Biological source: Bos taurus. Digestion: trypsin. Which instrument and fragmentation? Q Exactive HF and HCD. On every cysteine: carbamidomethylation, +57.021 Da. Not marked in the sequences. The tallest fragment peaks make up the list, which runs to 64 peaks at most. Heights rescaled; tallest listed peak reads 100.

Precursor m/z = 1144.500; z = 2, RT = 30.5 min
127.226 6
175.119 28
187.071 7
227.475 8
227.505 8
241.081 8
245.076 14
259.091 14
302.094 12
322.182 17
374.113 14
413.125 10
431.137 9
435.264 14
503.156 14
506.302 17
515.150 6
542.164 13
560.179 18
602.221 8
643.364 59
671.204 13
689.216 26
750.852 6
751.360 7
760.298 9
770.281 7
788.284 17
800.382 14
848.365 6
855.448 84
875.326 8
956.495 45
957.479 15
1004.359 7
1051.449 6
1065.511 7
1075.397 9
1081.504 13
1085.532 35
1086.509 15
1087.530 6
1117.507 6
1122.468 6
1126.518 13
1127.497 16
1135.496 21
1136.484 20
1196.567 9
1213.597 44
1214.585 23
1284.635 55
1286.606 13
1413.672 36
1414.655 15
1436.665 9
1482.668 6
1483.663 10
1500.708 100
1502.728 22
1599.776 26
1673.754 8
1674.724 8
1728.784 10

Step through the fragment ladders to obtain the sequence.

Precursor neutral mass is 2286.985 Da (m/z 1144.500, charge state 2+).

Reading the y ions from the C-terminus, with water plus a proton (19.018) as the start:
y1 175.119: +156.101 = R
y2 322.182: +147.063 = F
y3 435.264: +113.082 = L/I
y4 506.302: +71.038 = A
y5 643.364: +137.062 = H
y7 855.448: +212.084 = a gap, perhaps D + P
y8 956.495: +101.047 = T
y9 1085.532: +129.037 = E
y10 1213.597: +128.065 = Q
y11 1284.635: +71.038 = A
y12 1413.672: +129.037 = E
y13 1500.708: +87.036 = S
y14 1599.776: +99.068 = V
MH+ - last y ion: 688.22 = residues not identified by this step

b-ion ladder, read starting at the N-terminus, from a single proton (1.007):
b? 187.071: +186.064 = a gap, perhaps W, or A + D, or E + G
b? 302.094: +115.023 = D
b? 431.137: +129.043 = E
b? 560.179: +129.042 = E
b? 689.216: +129.037 = E
b? 788.284: +99.068 = V
b? 875.326: +87.042 = S
b? 1004.359: +129.033 = E
b? 1075.397: +71.038 = A

Together the steps give [186.064 Da]DEEEVSEAQET[212.084 Da]HALFR, with each open stretch written as its mass. Any L could be I.

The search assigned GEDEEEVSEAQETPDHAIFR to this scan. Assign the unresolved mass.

Gap 186.064 -> GE (186.064)
Gap 212.084 -> PD (212.080)
Total: 2286.988 Da calculated, 2286.985 Da from the precursor.

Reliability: 0.99
Marked peaks:
1500.708,y(13)
855.448,y(7)
643.364,y(5)
1284.635,y(11)
956.495,y(8)
1213.597,y(10)
1413.672,y(12)
1085.532,y(9)
175.119,y(1)
1599.776,y(14)
689.216,b(6)
1135.496,precursor-H2O(2+)
560.179,b(5)
322.182,y(2)
788.284,b(7)
506.302,y(4)
435.264,y(3)
503.156,internal-EDEE
245.076,internal-ED
259.091,internal-EE
800.382,y(14)(2+)
542.164,b(5)-H2O
671.204,b(6)-H2O
302.094,b(3)
1728.784,y(15)
1483.663,y(13)-NH3
413.125,b(4)-H2O
431.137,b(4)
760.298,a(7)
1075.397,b(10)
1196.567,y(10)-NH3
875.326,b(8)
241.081,internal-EE-H2O
1004.359,b(9)
187.071,b(2)
751.360,y(13)(2+) iso1
770.281,b(7)-H2O
750.852,y(13)(2+)
1482.668,y(13)-H2O
1051.449,y(18)(2+)